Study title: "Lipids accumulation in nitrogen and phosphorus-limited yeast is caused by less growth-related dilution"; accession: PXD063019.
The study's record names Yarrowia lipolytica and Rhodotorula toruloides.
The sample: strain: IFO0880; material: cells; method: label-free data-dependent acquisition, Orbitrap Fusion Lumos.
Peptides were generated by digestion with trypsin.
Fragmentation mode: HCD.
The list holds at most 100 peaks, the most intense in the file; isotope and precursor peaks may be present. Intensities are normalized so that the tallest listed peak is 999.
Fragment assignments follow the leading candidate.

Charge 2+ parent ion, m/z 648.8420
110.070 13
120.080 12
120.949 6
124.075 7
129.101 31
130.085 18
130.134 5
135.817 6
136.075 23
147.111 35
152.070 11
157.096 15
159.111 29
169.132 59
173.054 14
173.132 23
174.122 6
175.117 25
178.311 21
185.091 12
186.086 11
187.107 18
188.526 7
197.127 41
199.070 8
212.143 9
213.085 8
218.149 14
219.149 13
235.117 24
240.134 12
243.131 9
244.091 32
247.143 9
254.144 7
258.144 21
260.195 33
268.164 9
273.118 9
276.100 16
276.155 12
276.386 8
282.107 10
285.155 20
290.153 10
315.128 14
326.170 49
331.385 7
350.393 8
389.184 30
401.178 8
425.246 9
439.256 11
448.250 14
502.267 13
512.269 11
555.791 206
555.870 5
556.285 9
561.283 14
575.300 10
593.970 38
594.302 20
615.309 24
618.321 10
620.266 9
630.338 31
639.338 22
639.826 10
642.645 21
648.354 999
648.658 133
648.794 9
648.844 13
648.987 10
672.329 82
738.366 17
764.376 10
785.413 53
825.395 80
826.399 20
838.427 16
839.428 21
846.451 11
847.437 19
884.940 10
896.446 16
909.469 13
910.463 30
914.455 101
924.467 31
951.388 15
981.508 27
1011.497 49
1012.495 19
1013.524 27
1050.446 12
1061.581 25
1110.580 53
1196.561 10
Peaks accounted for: 147.111 is y1 +K, 276.155 is y2 +E, 615.309 is y6, 672.329 is y7 +G, 785.413 is y8 +L, 914.455 is y9 +E, 1013.524 is y10 +V, 1110.580 is y11 +P, 555.791 is y11^2+, 187.107 is b2 +SV, 512.269 is b5 +PVE, 129.101 is y1-H2O, 130.085 is y1-NH3, 258.144 is y2-H2O, 896.446 is y9-H2O, 159.111 is a2, 648.844 is parent^2+, 268.164 is int. LGP, 326.170 is int. PVE, 439.256 is int. PVEL
Rank 1: SVPVELGPNGAEK, probability 0.99
Mods: none
Monoisotopic mass: 1295.6721 Da
Mass error: -2.1 ppm
Explained intensity: 25%
Measured neutral mass: 1295.669 Da
Order not shown by the fragments: S1-V2, P8-A11